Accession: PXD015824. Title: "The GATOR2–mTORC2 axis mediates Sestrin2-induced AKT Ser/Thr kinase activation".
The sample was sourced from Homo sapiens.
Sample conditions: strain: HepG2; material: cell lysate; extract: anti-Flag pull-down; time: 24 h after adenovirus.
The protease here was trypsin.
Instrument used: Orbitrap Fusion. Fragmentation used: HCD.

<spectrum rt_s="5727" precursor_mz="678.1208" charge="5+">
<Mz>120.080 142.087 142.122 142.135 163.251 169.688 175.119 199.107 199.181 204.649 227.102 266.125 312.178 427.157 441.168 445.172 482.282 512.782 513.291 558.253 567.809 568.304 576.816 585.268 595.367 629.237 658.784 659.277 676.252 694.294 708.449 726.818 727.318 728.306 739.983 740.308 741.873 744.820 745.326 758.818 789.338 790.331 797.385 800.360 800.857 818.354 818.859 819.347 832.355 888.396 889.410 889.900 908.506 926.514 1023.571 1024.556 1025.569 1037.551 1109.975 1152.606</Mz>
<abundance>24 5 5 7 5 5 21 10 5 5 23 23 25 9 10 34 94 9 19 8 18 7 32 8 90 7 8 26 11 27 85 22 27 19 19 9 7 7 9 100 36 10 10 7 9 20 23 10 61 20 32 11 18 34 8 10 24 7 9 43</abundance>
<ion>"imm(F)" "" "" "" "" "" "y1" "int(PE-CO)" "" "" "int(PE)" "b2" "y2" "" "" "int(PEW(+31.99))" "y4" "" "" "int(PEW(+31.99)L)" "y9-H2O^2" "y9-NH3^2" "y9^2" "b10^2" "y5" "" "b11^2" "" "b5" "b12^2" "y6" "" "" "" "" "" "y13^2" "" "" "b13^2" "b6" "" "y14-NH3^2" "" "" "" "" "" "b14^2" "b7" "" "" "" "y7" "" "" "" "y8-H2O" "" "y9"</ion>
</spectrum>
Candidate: HQC(+57.02)SYLVGSHM(+15.99)AEFLQTGGDPEW(+31.99)LLGLHR
Conf.: 85%
Alternative assignments: none close
Modified residues: carbamidomethylation on C3, oxidation on M11 and dioxidation on W23 | Monoisotopic mass: 3385.5608 Da | Error: +2.0 ppm | Intensity explained: 67% | Backbone bonds with an ion: 17 of 28 | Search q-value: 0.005 | Protein: Sestrin-2 (SESN2, P58004) | Order not shown by the fragments: H1-Q2, C3-Y5, G8-H10, L15-Q16, T17-D20, P21-E22, G26-L27